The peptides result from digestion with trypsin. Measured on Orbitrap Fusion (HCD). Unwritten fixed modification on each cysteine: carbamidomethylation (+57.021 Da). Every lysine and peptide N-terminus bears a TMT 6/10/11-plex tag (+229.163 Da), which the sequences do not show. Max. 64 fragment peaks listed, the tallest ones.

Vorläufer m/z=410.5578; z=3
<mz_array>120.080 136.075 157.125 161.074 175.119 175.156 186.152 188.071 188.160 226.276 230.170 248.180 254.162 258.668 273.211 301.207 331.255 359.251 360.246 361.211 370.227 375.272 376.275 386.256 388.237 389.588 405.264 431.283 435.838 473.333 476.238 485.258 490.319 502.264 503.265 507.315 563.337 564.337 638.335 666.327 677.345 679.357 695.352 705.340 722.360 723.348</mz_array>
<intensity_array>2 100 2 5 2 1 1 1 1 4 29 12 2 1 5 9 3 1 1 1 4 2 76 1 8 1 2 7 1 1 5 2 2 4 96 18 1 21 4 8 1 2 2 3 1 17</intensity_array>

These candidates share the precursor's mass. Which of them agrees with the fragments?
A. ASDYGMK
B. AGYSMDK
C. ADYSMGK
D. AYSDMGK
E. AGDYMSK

The answer is A.

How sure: 99%
Fragment annotation: 376.275 (y1), 507.315 (y2), 254.162 (y2^2), 564.337 (y3), 301.207 (b1), 388.237 (b2), 503.265 (b3), 666.327 (b4), 723.348 (b5), 359.251 (y1-NH3), 370.227 (b2-H2O), 485.258 (b3-H2O), 705.340 (b5-H2O), 273.211 (a1), 360.246 (a2), 638.335 (a4), 695.352 (a5), 136.075 (immonium Y), 230.170 (whole tag)